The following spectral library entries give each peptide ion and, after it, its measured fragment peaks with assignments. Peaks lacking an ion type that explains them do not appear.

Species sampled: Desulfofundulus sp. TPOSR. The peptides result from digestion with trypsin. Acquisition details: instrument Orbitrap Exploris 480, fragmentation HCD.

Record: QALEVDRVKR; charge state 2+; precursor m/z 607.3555
112.0875 2 immonium R-NH3
172.1096 4 a2
175.1197 29 y1
182.0943 2 b2-H2O
200.1043 4 b2
313.1890 3 b3
386.7456 3 y6++
402.2829 2 y3
442.2301 2 b4
499.2989 2 y8-NH3++
534.8198 2 y9-NH3++
541.3630 2 y4-NH3
543.3248 3 y9++
558.3837 10 y4
598.3519 63 p-H2O++
598.8455 100 p-NH3++
638.3196 2 b6-H2O
755.4580 4 y6-NH3
884.4955 5 y7-NH3
997.5866 5 y8-NH3
1021.5906 3 b9-H2O
1022.5613 6 b9-NH3
1039.5923 20 b9
Match confidence: confident

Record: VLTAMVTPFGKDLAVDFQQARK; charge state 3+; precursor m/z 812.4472
129.1024 9 y1-H2O
173.0923 7 int(TA)
185.1656 55 a2
213.1606 42 b2
296.1989 11 b3-H2O
304.1330 13 int(TAM)
314.2079 15 b3
367.2355 16 b4-H2O
385.2483 7 b4
389.2238 7 y6++
403.2028 13 int(TAMV)
430.2486 6 int(PFGK)
516.2856 12 b5
630.3724 7 y5
729.3964 8 y13-H2O++
738.4036 13 y13++
741.7256 12 y20+++
777.4390 26 y6
806.4485 6 p-H2O+++
806.7728 7 p-NH3+++
851.9637 6 y15-NH3++
860.4670 100 y15++
892.4670 26 y7
901.9888 7 y16-H2O++
902.4753 9 y16-NH3++
910.9912 72 y16++
960.5247 47 b9
991.5364 18 y8
1026.0491 41 y18++
1061.5643 43 y19++
1103.5792 9 y20-NH3++
1112.0952 71 y20++
1168.6267 7 y21++
1175.6611 11 y10
1290.6785 15 y11
1719.9124 9 y15
Match confidence: confident